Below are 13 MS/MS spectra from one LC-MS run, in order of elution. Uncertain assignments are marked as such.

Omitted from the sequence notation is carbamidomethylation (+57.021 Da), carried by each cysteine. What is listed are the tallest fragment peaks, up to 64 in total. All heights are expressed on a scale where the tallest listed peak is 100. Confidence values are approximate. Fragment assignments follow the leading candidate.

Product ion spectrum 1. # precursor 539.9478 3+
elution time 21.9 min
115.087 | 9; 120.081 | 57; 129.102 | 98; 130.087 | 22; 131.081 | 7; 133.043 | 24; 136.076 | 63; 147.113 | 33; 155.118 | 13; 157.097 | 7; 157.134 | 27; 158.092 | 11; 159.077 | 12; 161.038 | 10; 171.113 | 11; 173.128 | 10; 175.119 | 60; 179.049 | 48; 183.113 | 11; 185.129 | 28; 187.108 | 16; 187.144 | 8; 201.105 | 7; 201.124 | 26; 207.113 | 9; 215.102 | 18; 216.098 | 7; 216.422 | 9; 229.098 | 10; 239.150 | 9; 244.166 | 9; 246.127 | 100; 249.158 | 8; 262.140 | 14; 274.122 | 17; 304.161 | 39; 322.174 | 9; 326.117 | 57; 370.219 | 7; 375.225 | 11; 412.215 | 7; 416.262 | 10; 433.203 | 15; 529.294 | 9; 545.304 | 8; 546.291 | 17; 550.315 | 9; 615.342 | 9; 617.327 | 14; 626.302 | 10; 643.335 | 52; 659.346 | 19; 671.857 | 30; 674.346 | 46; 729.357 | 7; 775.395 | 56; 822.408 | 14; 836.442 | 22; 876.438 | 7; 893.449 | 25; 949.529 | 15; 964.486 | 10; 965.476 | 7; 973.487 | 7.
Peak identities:
* 175.12 = y1 +R
* 304.16 = y2 +E
* 433.20 = y3 +E
* 546.29 = y4 +L
* 617.33 = y5 +A
* 674.35 = y6 +G
* 775.40 = y7 +T
* 876.44 = y8 +T
* 973.49 = y9 +P
* 671.86 = y12^2+ +VRN
* 274.12 = b2 +CI
* 529.29 = b4 +VR
* 643.34 = b5 +N
* 322.17 = b5^2+
* 158.09 = y1-17
* 626.30 = b5-17
* 412.22 = b7-18^2+
* 133.04 = a1
* 246.13 = a2
* 615.34 = a5
* 370.22 = int. VRN
Proposed peptide: CIVRNPTTGALEER as its M+2 isotope
Conf.: secure, 99%
Runners-up: none found
Modified residues: only the fixed ones

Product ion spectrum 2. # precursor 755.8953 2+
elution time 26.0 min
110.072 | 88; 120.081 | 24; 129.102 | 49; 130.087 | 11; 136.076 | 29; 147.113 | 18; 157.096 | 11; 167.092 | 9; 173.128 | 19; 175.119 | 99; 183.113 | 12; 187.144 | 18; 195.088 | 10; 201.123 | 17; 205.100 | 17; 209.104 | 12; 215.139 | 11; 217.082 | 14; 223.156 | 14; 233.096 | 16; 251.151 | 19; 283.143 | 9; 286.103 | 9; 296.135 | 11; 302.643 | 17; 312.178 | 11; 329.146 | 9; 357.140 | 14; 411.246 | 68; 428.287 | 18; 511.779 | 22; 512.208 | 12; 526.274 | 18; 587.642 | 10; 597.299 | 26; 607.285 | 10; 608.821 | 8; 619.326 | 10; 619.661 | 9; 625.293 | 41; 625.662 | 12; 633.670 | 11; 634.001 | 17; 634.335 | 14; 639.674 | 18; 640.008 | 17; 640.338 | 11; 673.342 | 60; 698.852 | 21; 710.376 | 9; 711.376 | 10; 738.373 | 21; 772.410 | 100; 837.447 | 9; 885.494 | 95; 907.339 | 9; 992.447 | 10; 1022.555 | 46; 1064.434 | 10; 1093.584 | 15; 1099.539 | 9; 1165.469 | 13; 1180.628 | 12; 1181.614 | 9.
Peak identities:
* 175.12 = y1 +R
* 312.18 = y2 +H
* 411.25 = y3 +V
* 526.27 = y4 +D
* 673.34 = y5 +F
* 772.41 = y6 +V
* 885.49 = y7 +L
* 1022.56 = y8 +H
* 511.78 = y8^2+
* 1093.58 = y9 +A
* 1180.63 = y10 +S
* 698.85 = y12^2+ +SE
* 201.12 = b2 +IS
* 625.29 = b6
* 738.37 = b7 +L
* 837.45 = b8 +V
* 1099.54 = b10 +FD
* 183.11 = b2-18
* 607.29 = b6-18
* 173.13 = a2
* 597.30 = a6
* 209.10 = int. AH
* 217.08 = int. SE
* 223.16 = int. HL-28
* 251.15 = int. HL
* 296.14 = int. SAH
* 110.07 = imm H
* 120.08 = imm F
Proposed peptide: ISESAHLVFDVHR as its M+1 isotope
Conf.: secure, 99%
Runners-up: none found
Modified residues: none

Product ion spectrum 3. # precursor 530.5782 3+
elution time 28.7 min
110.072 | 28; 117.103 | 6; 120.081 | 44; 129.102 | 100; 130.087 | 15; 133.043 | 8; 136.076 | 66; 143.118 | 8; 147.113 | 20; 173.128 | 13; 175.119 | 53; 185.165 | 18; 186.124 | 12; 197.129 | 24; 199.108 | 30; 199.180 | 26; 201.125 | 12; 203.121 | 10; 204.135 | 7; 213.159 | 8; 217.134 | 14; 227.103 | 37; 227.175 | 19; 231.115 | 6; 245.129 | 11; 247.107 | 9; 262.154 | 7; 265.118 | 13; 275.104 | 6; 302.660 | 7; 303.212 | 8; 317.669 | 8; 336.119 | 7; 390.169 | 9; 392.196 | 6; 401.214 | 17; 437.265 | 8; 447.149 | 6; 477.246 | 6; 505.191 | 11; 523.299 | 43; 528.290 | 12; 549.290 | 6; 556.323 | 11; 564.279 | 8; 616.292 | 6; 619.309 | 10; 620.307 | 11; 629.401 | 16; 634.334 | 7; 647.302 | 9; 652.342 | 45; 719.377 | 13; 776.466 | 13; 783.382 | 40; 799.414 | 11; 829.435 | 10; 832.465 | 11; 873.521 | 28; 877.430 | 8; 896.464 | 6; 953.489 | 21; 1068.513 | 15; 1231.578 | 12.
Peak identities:
* 175.12 = y1 +R
* 303.21 = y2 +K
* 523.30 = y4 +GY
* 262.15 = y4^2+
* 652.34 = y5 +E
* 783.38 = y6 +M
* 392.20 = y6^2+
* 896.46 = y7 +L
* 953.49 = y8 +G
* 477.25 = y8^2+
* 1068.51 = y9 +D
* 1231.58 = y10 +Y
* 616.29 = y10^2+
* 634.33 = y5-18
* 317.67 = y5-18^2+
* 336.12 = int. YDG
* 390.17 = int. PEY
* 505.19 = int. PEYD
* 136.08 = imm Y
Proposed peptide: MPEYDGLMEGYKR as its M+1 isotope
Conf.: secure, 99%
Runners-up: none found
Modified residues: none

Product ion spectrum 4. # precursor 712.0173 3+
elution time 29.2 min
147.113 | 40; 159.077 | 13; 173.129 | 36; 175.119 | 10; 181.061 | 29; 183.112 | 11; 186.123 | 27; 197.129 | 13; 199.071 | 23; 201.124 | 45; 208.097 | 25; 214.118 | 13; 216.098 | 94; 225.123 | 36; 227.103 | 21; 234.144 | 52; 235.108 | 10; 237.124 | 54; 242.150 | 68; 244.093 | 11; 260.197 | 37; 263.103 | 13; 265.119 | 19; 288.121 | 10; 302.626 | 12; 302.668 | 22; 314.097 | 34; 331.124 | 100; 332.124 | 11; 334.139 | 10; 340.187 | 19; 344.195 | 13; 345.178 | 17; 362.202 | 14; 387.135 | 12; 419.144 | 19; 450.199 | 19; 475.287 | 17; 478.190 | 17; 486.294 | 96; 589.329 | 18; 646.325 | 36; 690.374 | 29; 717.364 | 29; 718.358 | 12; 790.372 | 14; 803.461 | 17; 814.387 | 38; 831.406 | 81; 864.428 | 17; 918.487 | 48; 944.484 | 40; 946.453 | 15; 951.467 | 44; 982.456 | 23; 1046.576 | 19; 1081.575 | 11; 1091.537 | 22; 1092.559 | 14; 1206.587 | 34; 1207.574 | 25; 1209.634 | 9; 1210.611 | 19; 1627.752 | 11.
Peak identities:
* 147.11 = y1 +K
* 234.14 = y2 +S
* 362.20 = y3 +Q
* 475.29 = y4 +L
* 589.33 = y5 +N
* 690.37 = y6 +T
* 803.46 = y7 +L
* 918.49 = y8 +D
* 1046.58 = y9 +K
* 1209.63 = y10 +Y
* 1627.75 = y14
* 814.39 = y14^2+
* 946.45 = y16^2+ +TY
* 242.15 = b2 +LQ
* 344.20 = y3-18
* 345.18 = y3-17
* 718.36 = y12-18^2+
* 225.12 = b2-17
Proposed peptide: LQTYSSEDYKDLTNLQSK as its M+1 isotope
Conf.: secure, 99%
Runners-up: none found
Modified residues: none

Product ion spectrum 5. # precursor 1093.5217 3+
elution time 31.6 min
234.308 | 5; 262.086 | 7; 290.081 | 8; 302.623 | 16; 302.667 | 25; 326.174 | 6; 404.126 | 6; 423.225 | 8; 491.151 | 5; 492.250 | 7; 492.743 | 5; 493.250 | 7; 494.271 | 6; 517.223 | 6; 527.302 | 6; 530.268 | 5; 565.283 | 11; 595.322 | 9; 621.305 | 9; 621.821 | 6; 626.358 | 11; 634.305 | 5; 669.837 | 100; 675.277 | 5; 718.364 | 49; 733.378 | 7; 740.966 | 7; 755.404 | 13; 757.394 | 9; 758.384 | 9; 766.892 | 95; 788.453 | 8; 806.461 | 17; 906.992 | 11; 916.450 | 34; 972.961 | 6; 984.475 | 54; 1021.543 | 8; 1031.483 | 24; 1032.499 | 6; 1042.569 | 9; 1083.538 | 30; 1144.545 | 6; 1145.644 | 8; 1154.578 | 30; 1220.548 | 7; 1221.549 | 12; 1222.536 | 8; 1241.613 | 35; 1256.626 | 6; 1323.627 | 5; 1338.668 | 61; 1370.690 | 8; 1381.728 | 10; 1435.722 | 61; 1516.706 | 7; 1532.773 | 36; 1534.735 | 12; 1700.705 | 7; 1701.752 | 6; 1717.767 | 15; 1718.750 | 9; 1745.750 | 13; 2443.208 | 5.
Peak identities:
* 494.27 = y4
* 595.32 = y5 +T
* 758.38 = y6 +Y
* 916.45 = y8 +SA
* 1031.48 = y9 +D
* 1241.61 = y11 +PI
* 621.31 = y11^2+
* 1338.67 = y12 +P
* 669.84 = y12^2+
* 1435.72 = y13 +P
* 718.36 = y13^2+
* 1532.77 = y14 +P
* 766.89 = y14^2+
* 626.36 = b5
* 755.40 = b6 +E
* 984.48 = b8 +ND
* 492.74 = b8^2+
* 1083.54 = b9 +V
* 1154.58 = b10 +A
* 262.09 = int. TC
* 290.08 = int. CE
* 404.13 = int. CEN
* 423.23 = int. PPID
* 491.15 = int. CENS
Proposed peptide: IRQEVENDVATCENSPPPPIDSAYTGVYR as its M+1 isotope
Conf.: secure, 99%
Runners-up: none found
Modified residues: only the fixed ones

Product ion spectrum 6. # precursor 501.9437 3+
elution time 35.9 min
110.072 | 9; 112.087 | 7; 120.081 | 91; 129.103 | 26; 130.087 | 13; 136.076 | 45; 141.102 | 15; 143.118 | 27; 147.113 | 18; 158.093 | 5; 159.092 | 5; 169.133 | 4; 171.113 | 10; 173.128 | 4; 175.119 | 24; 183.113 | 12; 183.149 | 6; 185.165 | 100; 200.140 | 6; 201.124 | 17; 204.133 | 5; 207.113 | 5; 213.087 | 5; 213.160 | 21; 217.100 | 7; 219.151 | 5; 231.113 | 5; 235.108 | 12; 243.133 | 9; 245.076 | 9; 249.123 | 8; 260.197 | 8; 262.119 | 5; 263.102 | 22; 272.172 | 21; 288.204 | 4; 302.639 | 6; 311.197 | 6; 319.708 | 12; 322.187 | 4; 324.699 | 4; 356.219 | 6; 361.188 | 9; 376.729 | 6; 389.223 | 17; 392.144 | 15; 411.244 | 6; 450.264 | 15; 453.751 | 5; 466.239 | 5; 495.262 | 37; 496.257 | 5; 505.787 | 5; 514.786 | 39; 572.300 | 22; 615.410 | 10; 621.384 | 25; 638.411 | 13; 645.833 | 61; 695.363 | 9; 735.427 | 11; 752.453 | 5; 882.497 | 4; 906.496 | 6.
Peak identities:
* 175.12 = y1 +R
* 272.17 = y2 +P
* 638.41 = y5 +PIR
* 319.71 = y5^2+
* 752.45 = y6 +N
* 376.73 = y6^2+
* 450.26 = y7^2+ +F
* 514.79 = y8^2+ +E
* 572.30 = y9^2+ +D
* 645.83 = y10^2+ +F
* 695.36 = y11^2+ +V
* 213.16 = b2 +LV
* 158.09 = y1-17
* 411.24 = y3-17
* 621.38 = y5-17
* 311.20 = y5-17^2+
* 735.43 = y6-17
* 882.50 = y7-17
* 185.17 = a2
* 235.11 = int. FD-28
* 245.08 = int. DE
* 262.12 = int. FN
* 263.10 = int. FD
* 392.14 = int. FDE
* 112.09 = imm R-17
* 120.08 = imm F
Proposed peptide: LVFDEFNPIRPR as its M+1 isotope
Conf.: secure, 99%
Runners-up: none found
Modified residues: none

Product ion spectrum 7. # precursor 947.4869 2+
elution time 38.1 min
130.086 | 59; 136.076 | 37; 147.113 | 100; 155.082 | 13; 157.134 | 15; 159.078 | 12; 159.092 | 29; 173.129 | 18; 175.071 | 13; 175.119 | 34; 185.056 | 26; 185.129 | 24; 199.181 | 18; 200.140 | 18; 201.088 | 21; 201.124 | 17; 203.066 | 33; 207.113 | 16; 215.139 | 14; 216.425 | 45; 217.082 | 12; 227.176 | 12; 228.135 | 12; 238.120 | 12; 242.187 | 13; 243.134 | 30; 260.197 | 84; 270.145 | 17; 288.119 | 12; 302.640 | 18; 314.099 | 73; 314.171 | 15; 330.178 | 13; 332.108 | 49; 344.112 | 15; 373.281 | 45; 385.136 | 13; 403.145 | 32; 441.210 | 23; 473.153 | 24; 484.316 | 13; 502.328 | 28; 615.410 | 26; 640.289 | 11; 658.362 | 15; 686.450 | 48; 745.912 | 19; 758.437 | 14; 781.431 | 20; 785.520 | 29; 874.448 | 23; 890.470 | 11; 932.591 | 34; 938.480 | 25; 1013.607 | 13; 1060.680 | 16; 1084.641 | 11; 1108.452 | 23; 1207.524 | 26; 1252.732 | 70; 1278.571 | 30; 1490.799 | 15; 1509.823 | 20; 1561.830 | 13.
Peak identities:
* 147.11 = y1 +K
* 260.20 = y2 +L
* 373.28 = y3 +L
* 502.33 = y4 +E
* 615.41 = y5 +L
* 686.45 = y6 +A
* 785.52 = y7 +V
* 932.59 = y8 +F
* 1060.68 = y9 +K
* 1490.80 = y13
* 745.91 = y13^2+
* 1561.83 = y14 +A
* 781.43 = y14^2+
* 203.07 = b2 +DS
* 332.11 = b3 +E
* 403.15 = b4 +A
* 1108.45 = b10
* 1207.52 = b11 +V
* 1278.57 = b12 +A
* 130.09 = y1-17
* 242.19 = y2-18
* 484.32 = y4-18
* 185.06 = b2-18
* 314.10 = b3-18
* 385.14 = b4-18
* 175.07 = a2
* 938.48 = parent-17^2+
* 157.13 = int. AL-28
* 159.08 = int. AS
* 185.13 = int. AL
* 199.18 = int. LL-28
* 201.09 = int. EA
* 215.14 = int. LE-28
* 217.08 = int. SE
* 227.18 = int. LL
* 243.13 = int. LE
* 288.12 = int. SEA
* 314.17 = int. ALE
Proposed peptide: DSEASNNDKFVALELLK as its M+1 isotope
Conf.: secure, 99%
Runners-up: none found
Modified residues: none

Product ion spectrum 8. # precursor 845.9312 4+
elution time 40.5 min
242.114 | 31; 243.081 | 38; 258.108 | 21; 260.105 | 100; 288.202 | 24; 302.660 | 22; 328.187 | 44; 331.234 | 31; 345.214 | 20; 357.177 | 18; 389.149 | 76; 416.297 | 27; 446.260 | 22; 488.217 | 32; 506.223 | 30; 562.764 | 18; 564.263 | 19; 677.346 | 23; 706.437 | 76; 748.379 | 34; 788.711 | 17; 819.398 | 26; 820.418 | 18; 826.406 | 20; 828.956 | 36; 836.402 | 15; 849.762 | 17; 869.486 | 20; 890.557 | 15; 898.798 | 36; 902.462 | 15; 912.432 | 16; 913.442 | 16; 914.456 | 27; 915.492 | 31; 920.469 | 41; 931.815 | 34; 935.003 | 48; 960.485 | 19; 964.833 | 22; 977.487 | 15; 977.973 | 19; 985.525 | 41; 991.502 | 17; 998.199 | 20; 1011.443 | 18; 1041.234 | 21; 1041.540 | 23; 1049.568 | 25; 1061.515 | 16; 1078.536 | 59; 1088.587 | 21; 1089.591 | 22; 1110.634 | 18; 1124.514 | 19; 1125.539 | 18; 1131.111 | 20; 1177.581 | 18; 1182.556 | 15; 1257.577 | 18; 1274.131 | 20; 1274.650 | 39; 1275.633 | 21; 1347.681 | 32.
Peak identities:
* 331.23 = y3 +LAK
* 446.26 = y4 +D
* 828.96 = y15^2+
* 935.00 = y17^2+ +PD
* 985.53 = y18^2+ +T
* 1049.57 = y19^2+ +K
* 849.76 = y23^3+
* 1347.68 = y24^2+ +F
* 931.82 = y25^3+ +V
* 964.83 = y26^3+ +V
* 260.11 = b2 +MQ
* 389.15 = b3 +E
* 488.22 = b4 +V
* 1078.54 = b29^3+
* 243.08 = b2-17
* 328.19 = int. EVV
* 357.18 = int. QEV
Proposed peptide: MQEVVVFGNDYKTPDGTGIRDYIHVVDLAK as its M+1 isotope
Conf.: probable, 90%
Runners-up: none found
Modified residues: none

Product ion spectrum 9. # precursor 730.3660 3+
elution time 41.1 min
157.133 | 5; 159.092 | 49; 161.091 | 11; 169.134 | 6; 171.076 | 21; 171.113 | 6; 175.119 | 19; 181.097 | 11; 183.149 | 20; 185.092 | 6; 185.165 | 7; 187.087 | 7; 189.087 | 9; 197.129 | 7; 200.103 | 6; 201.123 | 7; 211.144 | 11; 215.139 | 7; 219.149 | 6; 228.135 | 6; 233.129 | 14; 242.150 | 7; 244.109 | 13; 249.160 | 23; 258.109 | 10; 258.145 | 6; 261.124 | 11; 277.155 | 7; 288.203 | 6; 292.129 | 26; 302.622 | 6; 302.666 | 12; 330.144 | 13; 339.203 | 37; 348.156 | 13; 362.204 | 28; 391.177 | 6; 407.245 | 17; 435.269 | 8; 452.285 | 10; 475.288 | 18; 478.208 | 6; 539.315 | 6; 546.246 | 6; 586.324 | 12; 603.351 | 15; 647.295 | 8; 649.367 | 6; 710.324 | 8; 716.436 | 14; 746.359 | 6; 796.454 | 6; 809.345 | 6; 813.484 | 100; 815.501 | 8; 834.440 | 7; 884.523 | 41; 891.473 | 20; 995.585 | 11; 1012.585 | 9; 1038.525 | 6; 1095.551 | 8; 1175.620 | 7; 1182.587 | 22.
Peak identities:
* 362.20 = y3 +SQK
* 475.29 = y4 +L
* 603.35 = y5 +Q
* 716.44 = y6 +L
* 813.48 = y7 +P
* 407.25 = y7^2+
* 884.52 = y8 +A
* 1012.59 = y9 +Q
* 189.09 = b2 +TS
* 258.15 = y2-17
* 586.32 = y5-17
* 796.45 = y7-17
* 171.08 = b2-18
* 258.11 = b3-18
* 809.35 = b8-18
* 161.09 = a2
* 183.15 = int. PL-28
* 185.09 = int. SP
* 200.10 = int. QA
* 201.12 = int. LS
* 211.14 = int. PL
* 233.13 = int. PY-28
* 242.15 = int. LQ
* 244.11 = int. GW
* 261.12 = int. PY
* 292.13 = int. YQ
* 330.14 = int. SPY-18
* 339.20 = int. PLQ
* 348.16 = int. SPY
* 391.18 = int. FGW
* 452.29 = int. PLQL
* 478.21 = int. WYQ
* 159.09 = imm W
Proposed peptide: TSSPYSFGWYQAPLQLSQK as its M+1 isotope
Conf.: secure, 99%
Runners-up: none found
Modified residues: none

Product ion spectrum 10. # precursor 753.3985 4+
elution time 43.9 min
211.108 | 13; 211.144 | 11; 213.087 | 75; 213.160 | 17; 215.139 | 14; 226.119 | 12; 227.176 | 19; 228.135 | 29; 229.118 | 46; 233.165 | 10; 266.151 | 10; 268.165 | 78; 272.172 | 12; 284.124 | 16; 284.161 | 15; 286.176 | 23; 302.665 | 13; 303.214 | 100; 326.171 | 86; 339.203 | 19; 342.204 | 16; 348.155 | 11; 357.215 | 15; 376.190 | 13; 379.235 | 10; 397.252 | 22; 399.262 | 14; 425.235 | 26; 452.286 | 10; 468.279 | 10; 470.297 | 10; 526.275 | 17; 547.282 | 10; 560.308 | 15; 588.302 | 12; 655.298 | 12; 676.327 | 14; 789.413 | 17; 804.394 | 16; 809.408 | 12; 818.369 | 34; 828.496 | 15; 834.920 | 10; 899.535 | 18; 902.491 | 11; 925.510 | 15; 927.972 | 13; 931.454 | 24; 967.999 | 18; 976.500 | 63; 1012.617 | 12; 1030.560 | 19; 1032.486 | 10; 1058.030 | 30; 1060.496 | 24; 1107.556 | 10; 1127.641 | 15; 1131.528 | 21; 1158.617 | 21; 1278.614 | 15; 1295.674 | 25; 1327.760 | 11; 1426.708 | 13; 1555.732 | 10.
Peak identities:
* 809.41 = y14^2+
* 226.12 = b2-18
* 1158.62 = b10-18
Proposed peptide: DKDFVPIFITVDPERDTPEVVGEYVK as its M+3 isotope
Conf.: uncertain, 60%
Runners-up: none found

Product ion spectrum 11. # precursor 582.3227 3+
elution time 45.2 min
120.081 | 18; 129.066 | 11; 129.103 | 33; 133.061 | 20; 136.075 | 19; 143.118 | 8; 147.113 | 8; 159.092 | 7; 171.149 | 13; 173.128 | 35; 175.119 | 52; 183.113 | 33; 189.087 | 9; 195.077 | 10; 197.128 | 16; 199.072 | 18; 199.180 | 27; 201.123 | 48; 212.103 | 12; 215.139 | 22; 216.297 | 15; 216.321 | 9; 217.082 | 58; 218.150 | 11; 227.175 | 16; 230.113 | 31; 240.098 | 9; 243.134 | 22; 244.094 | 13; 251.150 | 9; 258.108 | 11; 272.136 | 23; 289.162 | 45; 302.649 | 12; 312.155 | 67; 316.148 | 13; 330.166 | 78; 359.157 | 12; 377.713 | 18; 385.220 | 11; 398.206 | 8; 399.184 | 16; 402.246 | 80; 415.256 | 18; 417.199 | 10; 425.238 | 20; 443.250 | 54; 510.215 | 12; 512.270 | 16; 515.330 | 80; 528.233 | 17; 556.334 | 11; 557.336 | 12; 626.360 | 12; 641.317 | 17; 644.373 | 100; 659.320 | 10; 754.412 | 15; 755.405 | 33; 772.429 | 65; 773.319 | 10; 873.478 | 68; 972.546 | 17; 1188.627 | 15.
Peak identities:
* 175.12 = y1 +R
* 289.16 = y2 +N
* 402.25 = y3 +I
* 515.33 = y4 +I
* 644.37 = y5 +E
* 772.43 = y6 +Q
* 873.48 = y7 +T
* 972.55 = y8 +V
* 1188.63 = y10 +SE
* 201.12 = b2 +IS
* 330.17 = b3 +E
* 443.25 = b4 +I
* 556.33 = b5 +I
* 272.14 = y2-17
* 385.22 = y3-17
* 626.36 = y5-18
* 755.41 = y6-17
* 377.71 = y6-18^2+
* 183.11 = b2-18
* 312.16 = b3-18
* 425.24 = b4-18
* 173.13 = a2
* 415.26 = a4
* 189.09 = int. SE-28
* 199.07 = int. SE-18
* 199.18 = int. II-28
* 212.10 = int. TQ-18
* 215.14 = int. EI-28
* 217.08 = int. SE
* 227.18 = int. II
* 230.11 = int. TQ
* 240.10 = int. QE-18
* 243.13 = int. EI
* 258.11 = int. QE
* 316.15 = int. SEV
* 359.16 = int. TQE
* 417.20 = int. SEVT
* 557.34 = b5 isotope
Proposed peptide: ISEIISEVTQEIINR as its M+1 isotope
Conf.: secure, 99%
Runners-up: none found
Modified residues: none

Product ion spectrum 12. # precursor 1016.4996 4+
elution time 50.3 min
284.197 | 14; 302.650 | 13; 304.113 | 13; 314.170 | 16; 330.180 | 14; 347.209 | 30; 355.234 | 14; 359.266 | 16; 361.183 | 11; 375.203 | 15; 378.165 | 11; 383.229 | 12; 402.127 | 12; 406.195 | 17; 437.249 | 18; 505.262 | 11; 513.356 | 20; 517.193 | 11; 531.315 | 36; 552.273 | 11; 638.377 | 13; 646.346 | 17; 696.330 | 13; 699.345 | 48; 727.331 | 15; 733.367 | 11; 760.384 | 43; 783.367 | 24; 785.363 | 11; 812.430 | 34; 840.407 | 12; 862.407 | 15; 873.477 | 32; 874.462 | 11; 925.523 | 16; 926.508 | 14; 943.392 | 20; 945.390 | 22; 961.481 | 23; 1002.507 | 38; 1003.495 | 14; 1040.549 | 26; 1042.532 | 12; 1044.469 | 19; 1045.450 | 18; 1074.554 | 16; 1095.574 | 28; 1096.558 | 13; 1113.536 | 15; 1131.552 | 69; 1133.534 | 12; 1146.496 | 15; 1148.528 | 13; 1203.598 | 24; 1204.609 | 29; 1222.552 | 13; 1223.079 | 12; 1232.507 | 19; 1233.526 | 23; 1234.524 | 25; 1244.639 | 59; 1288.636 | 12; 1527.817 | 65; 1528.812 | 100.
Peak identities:
* 359.27 = y3 +LVK
* 531.32 = y5 +GD
* 646.35 = y6 +D
* 760.38 = y7 +N
* 873.48 = y8 +L
* 1002.51 = y9 +E
* 1131.55 = y10 +E
* 1244.64 = y11 +I
* 1042.53 = y19^2+
* 375.20 = b4
* 1113.54 = y10-18
* 925.52 = b10-18
* 1040.55 = b11-17
* 1223.08 = b23-17^2+
* 347.21 = a4
* 383.23 = int. PTAI
* 402.13 = int. NDGD
Proposed peptide: GVAFPTAISVNNFICHYSPISGEENIIEELNDGDLVK as its M+1 isotope
Conf.: uncertain, 55%
Runners-up: GVAFPTAISVNN[Deamidated]FICHYSPISGEENIIEELNDGDLVK (outside chance, 15%); GVAFPTAISVN[Deamidated]NFICHYSPISGEENIIEELNDGDLVK (outside chance, 15%)

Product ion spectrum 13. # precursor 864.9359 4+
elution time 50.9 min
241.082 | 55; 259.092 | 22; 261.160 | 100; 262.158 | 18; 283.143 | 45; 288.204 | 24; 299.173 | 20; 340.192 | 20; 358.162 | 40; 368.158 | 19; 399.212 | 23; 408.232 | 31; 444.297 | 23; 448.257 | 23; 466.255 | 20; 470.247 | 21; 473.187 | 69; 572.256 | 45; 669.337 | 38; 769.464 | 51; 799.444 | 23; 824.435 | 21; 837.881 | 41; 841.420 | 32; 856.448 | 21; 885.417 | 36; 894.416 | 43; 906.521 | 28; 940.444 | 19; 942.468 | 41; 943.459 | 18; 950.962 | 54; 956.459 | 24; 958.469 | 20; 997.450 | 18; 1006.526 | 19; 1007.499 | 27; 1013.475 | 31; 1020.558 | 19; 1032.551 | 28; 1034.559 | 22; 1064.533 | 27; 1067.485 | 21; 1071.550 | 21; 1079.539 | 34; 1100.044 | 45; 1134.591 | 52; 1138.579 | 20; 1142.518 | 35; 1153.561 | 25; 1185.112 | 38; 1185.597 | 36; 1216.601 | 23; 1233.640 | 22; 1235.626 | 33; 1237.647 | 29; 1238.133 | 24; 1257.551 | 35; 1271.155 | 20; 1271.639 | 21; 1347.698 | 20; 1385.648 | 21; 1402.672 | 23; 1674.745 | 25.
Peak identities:
* 399.21 = y3 +HSR
* 470.25 = y4 +A
* 669.34 = y6 +AQ
* 885.42 = y8 +SE
* 956.46 = y9 +A
* 1013.48 = y10 +G
* 1142.52 = y11 +E
* 1257.55 = y12 +D
* 1385.65 = y13 +K
* 1674.75 = y16 +SAM
* 837.88 = y16^2+
* 894.42 = y17^2+ +I
* 950.96 = y18^2+ +L
* 1007.50 = y19^2+ +I
* 1064.53 = y20^2+ +N
* 1100.04 = y21^2+ +A
* 1185.11 = y23^2+ +GI
* 1235.63 = y24^2+ +T
* 1271.16 = y25^2+ +A
* 261.16 = b2 +FL
* 408.23 = b3 +F
* 299.17 = int. IAN
* 368.16 = int. FYG
Proposed peptide: FLFYGAGSAATGIANILISAMKDEGASEAQAHSR as its M+2 isotope
Conf.: secure, 99%
Runners-up: none found
Modified residues: none

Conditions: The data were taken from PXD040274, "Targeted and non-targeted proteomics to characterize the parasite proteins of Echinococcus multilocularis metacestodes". The origin of the sample is Echinococcus multilocularis. Recorded for this sample: material: metacestode vesicle tissue; method: nanoLC C18, Q Exactive, data-dependent label-free. The proteins underwent trypsin digestion. Acquired with HCD fragmentation.